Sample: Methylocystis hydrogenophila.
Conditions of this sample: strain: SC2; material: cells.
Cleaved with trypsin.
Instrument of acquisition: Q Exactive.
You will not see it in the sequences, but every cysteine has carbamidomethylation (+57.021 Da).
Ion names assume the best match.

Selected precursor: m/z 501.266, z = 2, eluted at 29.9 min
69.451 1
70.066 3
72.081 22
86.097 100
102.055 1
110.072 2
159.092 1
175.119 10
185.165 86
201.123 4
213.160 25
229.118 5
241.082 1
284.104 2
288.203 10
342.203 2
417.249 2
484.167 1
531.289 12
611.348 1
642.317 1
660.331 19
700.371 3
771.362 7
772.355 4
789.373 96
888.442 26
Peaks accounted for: y1 +R (175.12), y2 +L (288.20), y3 +E (417.25), y4 +N (531.29), y5 +E (660.33), y6 +E (789.37), y7 +V (888.44), b2 +IV (213.16), b3 +E (342.20), y5-18 (642.32), y6-18 (771.36), y6-17 (772.36), a2 (185.17), int VE-28 (201.12), int VE (229.12), immonium V (72.08), immonium L/I (86.10), immonium E (102.06)
Possible peptides:
1) IVEENELR [99%]
Monoisotopic mass: 1000.5189 Da
Cleavages seen: 7 of 7
From protein: Trigger factor (tig, A0A3G8M2I2)